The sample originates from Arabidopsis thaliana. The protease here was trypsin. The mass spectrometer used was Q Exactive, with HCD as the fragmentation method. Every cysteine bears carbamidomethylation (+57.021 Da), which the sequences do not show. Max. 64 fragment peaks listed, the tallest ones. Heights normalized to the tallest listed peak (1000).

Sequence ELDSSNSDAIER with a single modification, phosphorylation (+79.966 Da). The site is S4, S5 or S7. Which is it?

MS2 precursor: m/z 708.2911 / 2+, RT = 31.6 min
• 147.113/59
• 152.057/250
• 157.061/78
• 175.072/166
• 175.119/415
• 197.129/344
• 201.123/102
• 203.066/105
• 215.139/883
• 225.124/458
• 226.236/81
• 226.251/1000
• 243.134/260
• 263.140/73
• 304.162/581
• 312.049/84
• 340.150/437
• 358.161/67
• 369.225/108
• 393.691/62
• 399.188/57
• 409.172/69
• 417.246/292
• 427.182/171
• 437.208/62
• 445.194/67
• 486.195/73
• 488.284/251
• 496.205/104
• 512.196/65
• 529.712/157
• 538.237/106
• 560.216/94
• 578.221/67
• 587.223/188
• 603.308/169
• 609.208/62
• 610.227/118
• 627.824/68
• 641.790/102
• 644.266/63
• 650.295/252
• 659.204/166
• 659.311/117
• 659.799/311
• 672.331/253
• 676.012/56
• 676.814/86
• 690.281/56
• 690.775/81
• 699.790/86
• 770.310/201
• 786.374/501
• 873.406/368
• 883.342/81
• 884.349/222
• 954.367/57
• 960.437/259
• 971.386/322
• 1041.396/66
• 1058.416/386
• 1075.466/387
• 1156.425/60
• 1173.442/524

The modification sits at S7, so the peptide is ELDSSNS(ph)DAIER. The observation of y6 at 770.310 and y7 at 884.349 is consistent with S7 and inconsistent with S5. Take y6 at 770.310, y7 at 884.349 and y8 at 971.386: this evidence fits S7 and not S4.

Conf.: 99%
Ions assigned:
| m/z | ion |
|---|---|
| 175.119 | y1 +R |
| 304.162 | y2 +E |
| 417.246 | y3 +I |
| 488.284 | y4 +A |
| 603.308 | y5 +D |
| 770.310 | y6 +S(ph) |
| 884.349 | y7 +N |
| 971.386 | y8 +S |
| 486.195 | y8^2 |
| 1058.416 | y9 +S |
| 529.712 | y9^2 |
| 1173.442 | y10 +D |
| 587.223 | y10^2 |
| 243.134 | b2 +EL |
| 358.161 | b3 +D |
| 445.194 | b4 +S |
| 672.331 | y6-H3PO4 |
| 786.374 | y7-H3PO4 |
| 393.691 | y7-H3PO4^2 |
| 873.406 | y8-H3PO4 |
| 437.208 | y8-H3PO4^2 |
| 960.437 | y9-H3PO4 |
| 1041.396 | y9-NH3 |
| 1075.466 | y10-H3PO4 |
| 1156.425 | y10-NH3 |
| 538.237 | y10-H3PO4^2 |
| 578.221 | y10-H2O^2 |
| 225.124 | b2-H2O |
| 340.150 | b3-H2O |
| 427.182 | b4-H2O |
| 215.139 | a2 |
| 157.061 | internal SS-H2O |
| 175.072 | internal SS |
| 203.066 | internal DS |